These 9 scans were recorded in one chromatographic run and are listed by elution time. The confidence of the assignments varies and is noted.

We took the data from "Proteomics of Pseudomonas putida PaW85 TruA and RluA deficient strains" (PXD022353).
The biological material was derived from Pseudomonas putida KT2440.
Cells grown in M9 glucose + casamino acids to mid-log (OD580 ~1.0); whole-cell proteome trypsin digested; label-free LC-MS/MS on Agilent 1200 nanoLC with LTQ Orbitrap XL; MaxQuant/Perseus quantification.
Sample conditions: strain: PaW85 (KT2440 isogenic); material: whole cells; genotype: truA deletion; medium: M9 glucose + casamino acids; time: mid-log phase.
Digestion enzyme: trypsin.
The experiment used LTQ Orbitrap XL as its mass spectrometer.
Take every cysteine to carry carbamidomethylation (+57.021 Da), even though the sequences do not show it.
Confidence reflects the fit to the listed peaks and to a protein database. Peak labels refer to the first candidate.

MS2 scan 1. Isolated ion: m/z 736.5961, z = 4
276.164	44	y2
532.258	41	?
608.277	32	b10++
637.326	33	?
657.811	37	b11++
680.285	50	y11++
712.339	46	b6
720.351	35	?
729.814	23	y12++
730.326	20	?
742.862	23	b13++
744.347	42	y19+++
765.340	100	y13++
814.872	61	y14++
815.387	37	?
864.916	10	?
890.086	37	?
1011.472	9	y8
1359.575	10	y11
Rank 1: M(ox)KEGIHPNYEVVAVTCSCGNKFETR as its M+1 isotope
Confidence: 80%
Competing matches: M(ox)KADIHPNYEVVAVTCSCGNKFETR as its M+1 isotope, probability 10%

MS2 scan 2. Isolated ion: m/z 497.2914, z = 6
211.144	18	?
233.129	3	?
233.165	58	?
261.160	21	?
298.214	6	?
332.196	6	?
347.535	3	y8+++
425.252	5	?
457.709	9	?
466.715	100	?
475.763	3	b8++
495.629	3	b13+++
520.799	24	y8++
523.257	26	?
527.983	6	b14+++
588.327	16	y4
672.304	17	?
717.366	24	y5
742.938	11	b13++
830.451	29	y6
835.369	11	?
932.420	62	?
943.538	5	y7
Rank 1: MRPLTLHTPKPLVPVAGQPLIEYHLR as its M+2 isotope
Confidence: 90%
Competing matches: nothing close
Share of listed intensity explained: 27%
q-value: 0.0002
Protein: N-acetylmuramate alpha-1-phosphate uridylyltransferase (murU, Q88QT2)

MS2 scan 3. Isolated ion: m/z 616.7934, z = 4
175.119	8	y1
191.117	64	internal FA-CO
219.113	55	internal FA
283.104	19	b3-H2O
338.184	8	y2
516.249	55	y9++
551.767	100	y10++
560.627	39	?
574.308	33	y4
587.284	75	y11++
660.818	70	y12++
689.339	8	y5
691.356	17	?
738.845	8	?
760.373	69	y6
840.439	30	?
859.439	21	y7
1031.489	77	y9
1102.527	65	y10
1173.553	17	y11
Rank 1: EGNATATNVEGVFAAGDVADHVYR as its M+1 isotope
Confidence: 85%
Competing matches: nothing close
Share of listed intensity explained: 89%
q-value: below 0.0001
Protein: Thioredoxin reductase (trxB, Q88PR2)

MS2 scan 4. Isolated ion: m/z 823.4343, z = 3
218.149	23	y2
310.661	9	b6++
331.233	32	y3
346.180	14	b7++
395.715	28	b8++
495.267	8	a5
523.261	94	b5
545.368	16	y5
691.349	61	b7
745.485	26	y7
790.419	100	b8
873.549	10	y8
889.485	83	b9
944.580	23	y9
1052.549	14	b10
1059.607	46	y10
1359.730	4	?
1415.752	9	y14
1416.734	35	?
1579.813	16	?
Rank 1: HSANIPAVVYGGNQDAQSLTILAK as its M+1 isotope
Confidence: 65%
Competing matches: HSANIPAVVYGGN(deam)QDAQSLTILAK, probability 15%; HSANIPAVVYGGNQ(deam)DAQSLTILAK, probability 5%
Protein: Large ribosomal subunit protein bL25 (rplY, Q88PX7)

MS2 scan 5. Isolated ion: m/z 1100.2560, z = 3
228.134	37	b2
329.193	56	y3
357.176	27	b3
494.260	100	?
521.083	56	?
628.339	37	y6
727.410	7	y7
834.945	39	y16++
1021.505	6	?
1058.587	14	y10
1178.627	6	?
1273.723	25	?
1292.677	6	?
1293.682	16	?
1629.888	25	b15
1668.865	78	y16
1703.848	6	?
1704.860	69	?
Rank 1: NLEPAVKDKAVSYLTPQADQAAFLVGEIPGR as its M+1 isotope
Confidence: 60%
Competing matches: nothing close

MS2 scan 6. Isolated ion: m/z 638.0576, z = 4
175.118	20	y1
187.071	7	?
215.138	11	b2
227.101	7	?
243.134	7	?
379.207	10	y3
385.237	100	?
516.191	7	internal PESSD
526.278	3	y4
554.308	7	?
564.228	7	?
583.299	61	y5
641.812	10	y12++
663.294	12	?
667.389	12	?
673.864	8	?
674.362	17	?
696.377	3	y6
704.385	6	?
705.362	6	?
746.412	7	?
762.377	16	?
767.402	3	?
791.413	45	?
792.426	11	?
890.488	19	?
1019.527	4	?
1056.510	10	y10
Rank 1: LTLNDSSLQYMPESSDALGFGFR as its M+1 isotope
Confidence: 90%
Competing matches: nothing close
Share of listed intensity explained: 31%
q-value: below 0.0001
Protein: Elongation factor 4 (lepA, Q88MY7)

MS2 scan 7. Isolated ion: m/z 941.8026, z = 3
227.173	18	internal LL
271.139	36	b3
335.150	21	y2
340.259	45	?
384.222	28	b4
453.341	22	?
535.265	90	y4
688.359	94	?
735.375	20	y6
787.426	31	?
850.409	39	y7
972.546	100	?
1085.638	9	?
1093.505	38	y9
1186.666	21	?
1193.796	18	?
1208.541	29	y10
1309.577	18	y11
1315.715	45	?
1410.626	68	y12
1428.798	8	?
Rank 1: AAQLLTNAGTLASTVTTN(deam)GWDTVSICR as its M+1 isotope
Confidence: 90%
Competing matches: nothing close
Share of listed intensity explained: 51%
Protein: Protein OrfX2/OrfX3/P47 domain-containing protein (PP_2006, Q88LC9)

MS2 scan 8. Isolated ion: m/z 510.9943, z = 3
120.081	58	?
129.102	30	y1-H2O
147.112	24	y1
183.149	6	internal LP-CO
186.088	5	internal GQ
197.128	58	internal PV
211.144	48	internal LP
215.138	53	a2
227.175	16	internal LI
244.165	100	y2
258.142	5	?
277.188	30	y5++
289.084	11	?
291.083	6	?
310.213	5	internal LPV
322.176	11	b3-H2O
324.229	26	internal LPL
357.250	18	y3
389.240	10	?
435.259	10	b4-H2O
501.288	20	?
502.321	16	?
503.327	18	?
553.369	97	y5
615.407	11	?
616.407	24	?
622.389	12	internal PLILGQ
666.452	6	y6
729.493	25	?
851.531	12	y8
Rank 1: ELPLILGQLPVLPK as its M+1 isotope
Confidence: 90%
Competing matches: nothing close
Share of listed intensity explained: 74%
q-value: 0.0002
Protein: Microcin C transporter-periplasmic binding protein (yejA, Q88FF0)

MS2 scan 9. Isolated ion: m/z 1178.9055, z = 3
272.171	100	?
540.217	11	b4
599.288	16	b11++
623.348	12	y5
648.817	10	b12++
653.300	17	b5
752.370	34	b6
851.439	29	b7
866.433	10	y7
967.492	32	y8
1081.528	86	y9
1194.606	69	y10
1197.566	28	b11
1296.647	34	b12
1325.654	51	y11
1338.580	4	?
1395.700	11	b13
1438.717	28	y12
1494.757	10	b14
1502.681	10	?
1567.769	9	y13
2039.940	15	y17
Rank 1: SEHWIVVSGMAVVVNDDQELMLNTNESTFIR as its M+1 isotope
Confidence: 95%
Competing matches: nothing close
Share of listed intensity explained: 82%
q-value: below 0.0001
Protein: Alginate biosynthesis protein AlgA (PP_1776, Q88M00)